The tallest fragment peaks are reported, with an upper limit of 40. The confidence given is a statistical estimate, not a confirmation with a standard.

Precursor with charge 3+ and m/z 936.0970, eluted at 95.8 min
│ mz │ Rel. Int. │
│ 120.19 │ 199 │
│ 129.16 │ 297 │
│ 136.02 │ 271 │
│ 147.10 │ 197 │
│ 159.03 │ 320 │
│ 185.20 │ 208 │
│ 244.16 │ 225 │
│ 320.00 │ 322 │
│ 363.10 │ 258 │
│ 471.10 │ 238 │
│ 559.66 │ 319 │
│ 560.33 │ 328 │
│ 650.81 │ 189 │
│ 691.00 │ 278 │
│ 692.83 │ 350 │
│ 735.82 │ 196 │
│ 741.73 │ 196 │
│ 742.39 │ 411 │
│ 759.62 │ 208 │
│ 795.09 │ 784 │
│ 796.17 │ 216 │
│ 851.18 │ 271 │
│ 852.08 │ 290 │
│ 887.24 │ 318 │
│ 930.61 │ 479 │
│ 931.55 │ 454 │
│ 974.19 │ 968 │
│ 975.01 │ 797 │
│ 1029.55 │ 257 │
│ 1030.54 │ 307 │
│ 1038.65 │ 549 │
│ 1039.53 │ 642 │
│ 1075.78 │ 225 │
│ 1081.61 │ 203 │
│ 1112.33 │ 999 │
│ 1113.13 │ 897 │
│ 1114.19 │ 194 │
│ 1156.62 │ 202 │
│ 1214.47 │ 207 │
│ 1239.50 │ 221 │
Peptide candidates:
#1 DGFC(+47.98)LFESSAIAHYVGNDELRGTTR (confidence 0.90)
PTMs: trioxidation on C4
Molecular formula: C119H180N34O43S
Calculated monoisotopic mass: 2805.2664 Da
Precursor error: +1.0 ppm
Share of listed intensity explained: 44%
Bonds covered: 9 of 24
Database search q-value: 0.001
Precursor neutral mass: 2805.269 Da
Interpreted peaks: 120.19 [immonium F], 136.02 [immonium Y], 320.00 [b3], 471.10 [b4], 691.00 [y12(2+)], 692.83 [y19(3+)], 741.73 [y20(3+)], 759.62 [y13(2+)], 795.09 [y14(2+)], 887.24 [y16(2+)], 930.61 [y17(2+) or b17(2+)], 974.19 [y18(2+)], 1029.55 [y19-18(2+)], 1038.65 [y19(2+)], 1112.33 [y20(2+)]

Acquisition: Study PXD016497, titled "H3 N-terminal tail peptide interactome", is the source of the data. This sample is of Xenopus laevis origin. Recorded for this sample: material: egg extract; extract: biotinylated H3.3 N-terminal tail peptide pull-down, streptavidin beads. The peptides come from proteins digested with trypsin. The instrument in this experiment was Orbitrap Fusion; ions were fragmented by HCD. Expect fragment mass errors of up to 0.5 m/z.